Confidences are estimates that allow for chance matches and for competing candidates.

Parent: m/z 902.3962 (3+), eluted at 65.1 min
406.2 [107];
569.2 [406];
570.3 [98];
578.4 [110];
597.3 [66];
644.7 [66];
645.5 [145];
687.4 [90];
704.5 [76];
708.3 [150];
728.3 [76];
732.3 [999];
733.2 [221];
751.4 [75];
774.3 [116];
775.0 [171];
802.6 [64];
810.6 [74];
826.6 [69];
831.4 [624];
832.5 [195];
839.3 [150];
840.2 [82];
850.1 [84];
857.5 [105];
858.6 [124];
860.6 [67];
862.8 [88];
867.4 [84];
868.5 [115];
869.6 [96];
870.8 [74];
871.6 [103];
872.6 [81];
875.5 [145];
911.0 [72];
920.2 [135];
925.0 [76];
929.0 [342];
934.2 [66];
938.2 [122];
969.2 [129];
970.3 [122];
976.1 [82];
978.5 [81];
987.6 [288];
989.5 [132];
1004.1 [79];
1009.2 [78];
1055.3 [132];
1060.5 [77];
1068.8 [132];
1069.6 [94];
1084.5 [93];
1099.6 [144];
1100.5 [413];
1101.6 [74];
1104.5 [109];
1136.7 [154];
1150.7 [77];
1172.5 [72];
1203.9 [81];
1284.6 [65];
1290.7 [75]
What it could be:
1. SSSTAYMELNSLTSEDSAVYYC[Carbamidomethyl]AR 99%
Modifications: carbamidomethylation on C22 | Theoretical neutral mass: 2704.1633 Da | Intensity explained: 57% | Bond coverage: 12 of 23 | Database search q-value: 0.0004 | Measured neutral mass: 2704.167 Da | Order taken from the database: S1-A5, S11-L12, T13-E15, D16-A18, C22-R24
Labelled peaks:
* 406.2 = y3
* 569.2 = y4
* 570.3 = y4 M+1
* 597.3 = b6
* 728.3 = b7
* 732.3 = y5
* 733.2 = y5 M+1
* 802.6 = y14-H2O++
* 831.4 = y6
* 832.5 = y6 M+1
* 839.3 = b8-H2O
* 840.2 = b8-H2O M+1
* 857.5 = b8
* 868.5 = y15++
* 925.0 = y16++
* 929.0 = b18-H2O++
* 938.2 = b18++
* 978.5 = b19-H2O++
* 987.6 = b19++
* 989.5 = y8 or y17++
* 1055.3 = y18++
* 1068.8 = b20++
* 1084.5 = b10
* 1104.5 = y9
* 1136.7 = y19++
* 1150.7 = b21++
* 1284.6 = b12

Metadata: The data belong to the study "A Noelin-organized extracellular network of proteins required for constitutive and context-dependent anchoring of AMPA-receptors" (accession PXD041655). Organisms in this study: Mus musculus and Rattus norvegicus. Conditions of this sample: method: Orbitrap Elite, nanoLC-MS/MS, CID top-10, positive; genotype: Noelin-1 knockout; treatment: affinity purification with anti-Noelin-1 antibody (commercial). Protein digestion was performed with trypsin. The spectra were recorded with CID fragmentation. Expect fragment mass errors of up to 0.5 m/z.